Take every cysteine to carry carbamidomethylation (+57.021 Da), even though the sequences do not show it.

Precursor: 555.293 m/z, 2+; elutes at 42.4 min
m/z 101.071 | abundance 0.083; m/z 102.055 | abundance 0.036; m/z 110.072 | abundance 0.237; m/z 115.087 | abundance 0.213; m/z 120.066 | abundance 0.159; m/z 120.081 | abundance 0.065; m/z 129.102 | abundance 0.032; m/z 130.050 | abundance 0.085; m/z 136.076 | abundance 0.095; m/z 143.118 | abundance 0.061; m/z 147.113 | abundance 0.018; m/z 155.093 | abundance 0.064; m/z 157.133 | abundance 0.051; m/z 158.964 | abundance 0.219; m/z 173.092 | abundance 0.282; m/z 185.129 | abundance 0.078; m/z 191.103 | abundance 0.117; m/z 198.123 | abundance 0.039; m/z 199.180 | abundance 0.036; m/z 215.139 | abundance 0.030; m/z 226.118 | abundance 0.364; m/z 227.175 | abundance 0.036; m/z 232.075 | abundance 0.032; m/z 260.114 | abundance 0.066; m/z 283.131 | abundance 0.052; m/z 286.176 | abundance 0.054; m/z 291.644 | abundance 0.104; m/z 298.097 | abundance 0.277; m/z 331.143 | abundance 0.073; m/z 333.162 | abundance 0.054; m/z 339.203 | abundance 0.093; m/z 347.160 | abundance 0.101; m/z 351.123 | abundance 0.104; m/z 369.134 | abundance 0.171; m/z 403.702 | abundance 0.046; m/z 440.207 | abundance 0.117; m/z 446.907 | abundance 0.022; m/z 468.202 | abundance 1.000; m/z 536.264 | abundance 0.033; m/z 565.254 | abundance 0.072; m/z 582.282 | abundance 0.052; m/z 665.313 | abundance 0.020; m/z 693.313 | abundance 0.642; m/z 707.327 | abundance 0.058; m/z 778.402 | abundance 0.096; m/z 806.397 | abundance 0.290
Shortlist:
  HCAVPQLIAT (secure, 99%)
PTMs: only the fixed ones
Elemental formula: C48H80N14O14S
Calculated mass: 1108.5699 Da
Explained intensity: 79%
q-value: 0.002
Observed mass: 1108.571 Da
Termini: one end was not made by the enzyme
Matched peaks: 120.066 (y1); 191.103 (y2); 298.097 (b2); 369.134 (b3); 468.202 (b4); 565.254 (b5); 283.131 (b5++); 693.313 (b6); 347.160 (b6++); 806.397 (b7); 403.702 (b7++); 102.055 (y1-H2O); 173.092 (y2-H2O); 286.176 (y3-H2O); 351.123 (b3-H2O); 440.207 (a4); 778.402 (a7); 157.133 (IA-CO internal); 185.129 (IA internal); 198.123 (PQ-CO internal); 199.180 (LI-CO internal); 226.118 (PQ internal); 227.175 (LI internal); 232.075 (CA internal); 331.143 (CAV internal); 339.203 (PQL internal); 101.071 (immonium Q); 110.072 (immonium H)

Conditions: Origin (species): Mus musculus. Sample conditions: strain: CD1; material: plasma; extract: heparin-bound fraction; health: normal pancreas. The enzyme used for digestion was trypsin. Measured on Q Exactive.